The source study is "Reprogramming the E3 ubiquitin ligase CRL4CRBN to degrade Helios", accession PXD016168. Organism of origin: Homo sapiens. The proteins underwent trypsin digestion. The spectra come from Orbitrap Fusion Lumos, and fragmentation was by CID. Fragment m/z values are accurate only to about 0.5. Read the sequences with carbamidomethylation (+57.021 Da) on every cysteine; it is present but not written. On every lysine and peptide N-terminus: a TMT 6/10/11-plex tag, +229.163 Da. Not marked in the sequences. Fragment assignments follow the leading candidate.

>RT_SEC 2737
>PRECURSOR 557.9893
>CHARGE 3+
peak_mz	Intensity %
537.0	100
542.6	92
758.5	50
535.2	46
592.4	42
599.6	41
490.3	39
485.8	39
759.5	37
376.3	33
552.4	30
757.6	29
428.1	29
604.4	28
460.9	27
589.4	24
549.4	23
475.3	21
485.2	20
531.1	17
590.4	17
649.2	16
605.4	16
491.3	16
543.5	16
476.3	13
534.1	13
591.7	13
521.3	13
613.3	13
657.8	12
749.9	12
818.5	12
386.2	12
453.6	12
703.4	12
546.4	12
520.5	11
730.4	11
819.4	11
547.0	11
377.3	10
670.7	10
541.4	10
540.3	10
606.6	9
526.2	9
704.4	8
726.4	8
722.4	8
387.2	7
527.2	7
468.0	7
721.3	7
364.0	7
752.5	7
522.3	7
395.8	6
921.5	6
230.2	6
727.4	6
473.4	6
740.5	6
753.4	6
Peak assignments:
b(4)^2 364.0
y(1) 376.3
y(1)+i 377.3
b(5)^2 428.1
y(2) 475.3
b(6)^2 485.2
b(7)^2 535.2
b(8)^2 599.6
y(3) 604.4
b(3) 613.3
b(9)^2 649.2
y(4) 703.4
b(4) 726.4
y(5) 818.5
Rank 1: VM(ox)HLQDVEVK (confidence 99%)
Modifications: oxidation on M2; Monoisotopic mass: 1670.9431 Da; Mass error: +1.8 ppm; Intensity explained: 24%; Protein match: E3 ubiquitin-protein ligase TRIM4 (TRIM4, Q9C037); Residues: 174-183; Organism: Homo sapiens; Neutral mass: 1670.946 Da